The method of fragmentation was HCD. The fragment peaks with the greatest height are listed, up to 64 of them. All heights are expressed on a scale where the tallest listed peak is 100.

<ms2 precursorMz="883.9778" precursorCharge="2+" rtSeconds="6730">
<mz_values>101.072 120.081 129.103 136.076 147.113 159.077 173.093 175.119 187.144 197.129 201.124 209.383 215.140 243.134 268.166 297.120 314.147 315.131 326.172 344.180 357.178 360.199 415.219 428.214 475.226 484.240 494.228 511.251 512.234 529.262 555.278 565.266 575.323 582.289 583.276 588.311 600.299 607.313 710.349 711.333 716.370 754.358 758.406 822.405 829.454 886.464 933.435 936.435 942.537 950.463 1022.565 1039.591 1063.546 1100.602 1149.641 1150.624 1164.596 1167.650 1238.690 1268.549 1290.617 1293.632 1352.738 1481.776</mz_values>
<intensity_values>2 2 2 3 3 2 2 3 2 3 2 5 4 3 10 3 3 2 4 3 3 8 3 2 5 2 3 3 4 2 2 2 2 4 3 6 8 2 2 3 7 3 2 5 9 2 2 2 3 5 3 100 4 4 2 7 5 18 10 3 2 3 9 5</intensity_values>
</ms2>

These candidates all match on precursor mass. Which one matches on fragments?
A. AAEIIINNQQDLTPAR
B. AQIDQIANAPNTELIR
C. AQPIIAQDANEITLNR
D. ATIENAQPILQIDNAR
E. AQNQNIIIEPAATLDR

(D)
Matched ions (b and y): 1 for A, 2 for B, 1 for C, 16 for D and 3 for E.

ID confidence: very strong, 99%
Annotation:
101.07 imm. Q
173.09 b2
175.12 y1
187.14 internal TI-CO
197.13 internal TI-H2O
215.14 internal TI
243.13 internal IE
268.17 b3-H2O
297.12 internal ENA-H2O
314.15 internal NAQ
315.13 internal ENA
326.17 internal TIE-H2O
344.18 internal TIE
357.18 internal IEN
360.20 y3
415.22 b4
428.21 internal IENA
475.23 y4
511.25 b5-H2O
512.23 b5-NH3
529.26 b5
575.32 y10-H2O++
582.29 b6-H2O
583.28 b6-NH3
588.31 y5
600.30 b6
710.35 b7-H2O
711.33 b7-NH3
716.37 y6
829.45 y7
942.54 y8
1022.57 y9-NH3
1039.59 y9
1149.64 y10-H2O
1150.62 y10-NH3
1167.65 y10
1238.69 y11
1352.74 y12
1481.78 y13